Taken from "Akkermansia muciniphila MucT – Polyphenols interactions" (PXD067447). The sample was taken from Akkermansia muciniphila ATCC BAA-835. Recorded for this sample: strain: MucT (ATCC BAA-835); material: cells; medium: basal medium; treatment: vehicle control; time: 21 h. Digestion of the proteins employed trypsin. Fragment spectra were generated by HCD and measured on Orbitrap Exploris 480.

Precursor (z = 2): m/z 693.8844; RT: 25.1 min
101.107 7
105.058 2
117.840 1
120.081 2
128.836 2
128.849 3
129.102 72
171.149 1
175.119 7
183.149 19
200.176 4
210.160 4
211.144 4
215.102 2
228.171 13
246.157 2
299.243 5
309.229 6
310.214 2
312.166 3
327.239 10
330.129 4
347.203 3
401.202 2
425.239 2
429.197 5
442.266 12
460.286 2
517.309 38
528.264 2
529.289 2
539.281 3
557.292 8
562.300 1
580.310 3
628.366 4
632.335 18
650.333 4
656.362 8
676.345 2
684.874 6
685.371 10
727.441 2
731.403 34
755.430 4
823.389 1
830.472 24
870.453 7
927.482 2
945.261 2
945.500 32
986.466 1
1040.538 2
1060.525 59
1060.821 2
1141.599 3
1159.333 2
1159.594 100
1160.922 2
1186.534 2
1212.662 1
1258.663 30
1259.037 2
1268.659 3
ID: KVVDDVVDGLTAR
Reliability: 99%
Competing matches: none in contention
Modifications: none
Chemical formula: C59H103N17O21
Cleavages seen: 12 of 12
From protein: RNA helicase (Amuc_0452, B2UNH8)
Position in protein: 255-267
Measured neutral mass: 1385.754 Da
Residues whose order the peaks leave open: none
Peak labels: y1 175.12; y2 246.16; y3 347.20; y4 460.29; y5 517.31; y6 632.34; y7 731.40; y8 830.47; y9 945.50; y10 1060.53; y11 1159.59; y12 1258.66; b2 228.17; b3 327.24; b4 442.27; b5 557.29; b6 656.36; b7 755.43; b8 870.45; b9 927.48; b11 1141.60; b2-18 210.16; b2-17 211.14; b3-18 309.23; b3-17 310.21; b4-17 425.24; b5-18 539.28; b11-18^2 562.30; a1 101.11; a2 200.18; a3 299.24; a6 628.37; precursor-18^2 684.87; precursor-17^2 685.37; int VD 215.10; int VDD 330.13; int VVDD 429.20